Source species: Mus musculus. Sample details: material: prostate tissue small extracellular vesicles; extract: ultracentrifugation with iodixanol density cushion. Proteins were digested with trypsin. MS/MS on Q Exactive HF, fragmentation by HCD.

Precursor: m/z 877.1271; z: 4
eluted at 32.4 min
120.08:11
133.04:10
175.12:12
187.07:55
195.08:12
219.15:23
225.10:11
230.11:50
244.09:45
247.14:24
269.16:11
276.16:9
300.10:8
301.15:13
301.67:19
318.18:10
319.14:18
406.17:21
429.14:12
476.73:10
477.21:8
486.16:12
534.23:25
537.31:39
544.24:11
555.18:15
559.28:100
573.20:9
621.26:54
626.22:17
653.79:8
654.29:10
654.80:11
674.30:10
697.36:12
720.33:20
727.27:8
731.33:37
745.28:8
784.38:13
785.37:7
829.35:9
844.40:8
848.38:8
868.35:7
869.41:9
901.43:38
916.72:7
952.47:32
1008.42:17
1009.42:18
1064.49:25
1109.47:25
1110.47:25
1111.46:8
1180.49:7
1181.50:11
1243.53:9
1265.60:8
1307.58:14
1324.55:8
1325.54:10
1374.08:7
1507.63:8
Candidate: TQAGC[Carbamidomethyl]EITC[Carbamidomethyl]PVNSHYELC[Carbamidomethyl]GPPC[Carbamidomethyl]PASC[Carbamidomethyl]PPPAR + a sodium ion in place of a proton (+21.982 Da) (site open)
ID confidence: 40%
Other possibilities: none
Fragment assignments: {"y1": 175.12, "y5": 537.31, "y5²⁺": 269.16, "y7": 784.38, "y9": 952.47, "y9²⁺": 476.73, "b2": 230.11, "b3": 301.15, "imm. C(cam)": 133.04}